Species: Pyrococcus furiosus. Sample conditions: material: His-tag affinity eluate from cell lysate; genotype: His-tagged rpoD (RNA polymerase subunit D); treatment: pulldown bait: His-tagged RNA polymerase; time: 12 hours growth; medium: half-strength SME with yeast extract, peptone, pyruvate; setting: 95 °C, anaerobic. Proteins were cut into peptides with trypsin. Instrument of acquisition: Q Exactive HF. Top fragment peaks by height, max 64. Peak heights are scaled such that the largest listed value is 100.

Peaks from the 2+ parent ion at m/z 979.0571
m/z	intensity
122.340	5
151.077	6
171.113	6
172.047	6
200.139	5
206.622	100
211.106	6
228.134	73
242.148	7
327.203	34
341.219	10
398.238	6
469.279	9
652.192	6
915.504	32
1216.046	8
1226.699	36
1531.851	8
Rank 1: VQVVAAYPITPQTSIIEK [fairly confident]
Molecular formula: C90H149N21O27 | Calculated mass: 1956.0932 Da | Precursor error: +3.3 ppm | Matched intensity: 51% | Cleavages seen: 3 of 17 | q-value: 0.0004 | Protein match: Ketoisovalerate oxidoreductase subunit VorA (vorA, Q51801) | Location: 25-42 | Measured neutral mass: 1956.100 Da | Order taken from the database: V1-Q2, V4-Y7, P8-K18
Peak identities:
int VA 171.113
a2 200.139
b2-NH3 211.106
b2 228.134
int VAA 242.148
b3 327.203
int VVAA 341.219
int QVVA 398.238
y11 1226.699